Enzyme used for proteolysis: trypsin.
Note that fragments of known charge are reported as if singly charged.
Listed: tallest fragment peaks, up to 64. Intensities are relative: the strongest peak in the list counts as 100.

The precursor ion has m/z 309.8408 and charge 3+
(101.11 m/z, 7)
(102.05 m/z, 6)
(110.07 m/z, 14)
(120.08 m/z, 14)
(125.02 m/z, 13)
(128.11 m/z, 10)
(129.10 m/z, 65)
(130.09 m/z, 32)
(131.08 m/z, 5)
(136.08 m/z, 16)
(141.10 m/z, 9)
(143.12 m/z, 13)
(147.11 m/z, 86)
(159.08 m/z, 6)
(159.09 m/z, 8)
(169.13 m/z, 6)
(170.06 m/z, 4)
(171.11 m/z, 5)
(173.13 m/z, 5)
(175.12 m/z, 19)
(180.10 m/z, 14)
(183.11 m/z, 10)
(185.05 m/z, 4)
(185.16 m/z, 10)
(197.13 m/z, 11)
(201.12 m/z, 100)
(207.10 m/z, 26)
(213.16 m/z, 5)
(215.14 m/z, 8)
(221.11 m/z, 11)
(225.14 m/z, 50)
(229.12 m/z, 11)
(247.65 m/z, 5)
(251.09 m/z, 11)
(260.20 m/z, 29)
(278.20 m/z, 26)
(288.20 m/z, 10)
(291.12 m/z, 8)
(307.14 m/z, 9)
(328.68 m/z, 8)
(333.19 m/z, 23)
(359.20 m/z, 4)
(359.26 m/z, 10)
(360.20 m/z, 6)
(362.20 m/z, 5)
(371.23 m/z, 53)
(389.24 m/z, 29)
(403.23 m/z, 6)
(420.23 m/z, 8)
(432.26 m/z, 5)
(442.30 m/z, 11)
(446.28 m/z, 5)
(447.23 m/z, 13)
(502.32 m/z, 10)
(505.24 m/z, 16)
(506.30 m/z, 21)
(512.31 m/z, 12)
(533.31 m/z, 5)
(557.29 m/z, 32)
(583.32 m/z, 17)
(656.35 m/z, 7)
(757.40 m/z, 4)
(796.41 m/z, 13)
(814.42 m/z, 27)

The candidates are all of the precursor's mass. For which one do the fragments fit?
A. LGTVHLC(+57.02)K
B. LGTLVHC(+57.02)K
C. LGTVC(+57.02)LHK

Answer: A, LGTVHLC(+57.02)K.

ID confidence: confident
Labelled peaks: y1 = 147.11 | y1-H2O = 129.10 | b4 = 371.23 | y1-NH3 = 130.09 | y4 = 557.29 | y7 = 814.42 | imm. H = 110.07 | a2 = 143.12 | y7-H2O = 796.41 | y2 = 307.14 | y5 2+ = 328.68 | y3 = 420.23 | y5 = 656.35 | imm. K = 101.11 | b2 = 171.11 | y6 = 757.40